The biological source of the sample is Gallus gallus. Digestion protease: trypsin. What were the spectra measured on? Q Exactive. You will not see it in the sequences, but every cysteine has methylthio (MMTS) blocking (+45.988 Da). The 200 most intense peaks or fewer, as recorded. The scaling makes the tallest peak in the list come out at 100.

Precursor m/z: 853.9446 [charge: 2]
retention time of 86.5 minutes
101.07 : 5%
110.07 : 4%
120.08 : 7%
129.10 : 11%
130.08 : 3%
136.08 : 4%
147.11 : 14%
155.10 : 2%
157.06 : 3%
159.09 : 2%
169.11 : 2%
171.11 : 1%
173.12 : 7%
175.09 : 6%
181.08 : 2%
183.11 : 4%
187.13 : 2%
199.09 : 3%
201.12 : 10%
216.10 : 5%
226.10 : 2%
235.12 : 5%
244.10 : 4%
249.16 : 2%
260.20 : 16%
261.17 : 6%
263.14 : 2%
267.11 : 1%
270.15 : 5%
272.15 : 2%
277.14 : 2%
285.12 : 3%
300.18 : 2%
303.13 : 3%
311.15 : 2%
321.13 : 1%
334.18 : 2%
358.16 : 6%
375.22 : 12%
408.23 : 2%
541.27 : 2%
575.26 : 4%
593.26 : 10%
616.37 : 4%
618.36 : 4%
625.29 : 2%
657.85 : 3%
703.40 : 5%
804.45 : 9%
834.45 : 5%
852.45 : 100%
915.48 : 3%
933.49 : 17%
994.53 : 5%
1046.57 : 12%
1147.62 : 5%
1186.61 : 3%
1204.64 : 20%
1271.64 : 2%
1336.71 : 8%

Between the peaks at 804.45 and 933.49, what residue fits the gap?
A difference of 129.04 is observed; it matches glutamate (E), residue mass 129.04.

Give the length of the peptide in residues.
Its length is 16 residues.

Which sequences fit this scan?
1) LSSSQGTIETSLQDIK (99%)

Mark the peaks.
101.07 imm(Q)
183.11 b2-H2O
201.12 b2
216.10 internal-SQ
260.20 y2
270.15 b3-H2O
285.12 internal-SSQ-H2O
303.13 internal-SSQ
375.22 y3
616.37 y5
657.85 y12-H2O++
703.40 y6
804.45 y7
915.48 y8-H2O
933.49 y8
1046.57 y9
1147.62 y10
1186.61 b12-H2O
1204.64 y11

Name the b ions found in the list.
b2.

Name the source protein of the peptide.
Serine/threonine-protein kinase TBK1 (TBK1, A0A8V0YQ76), residues 535 to 550.

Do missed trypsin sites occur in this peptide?
Zero.

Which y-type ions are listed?
y2, y3, y5, y6, y7, y8, y9, y10 and y11.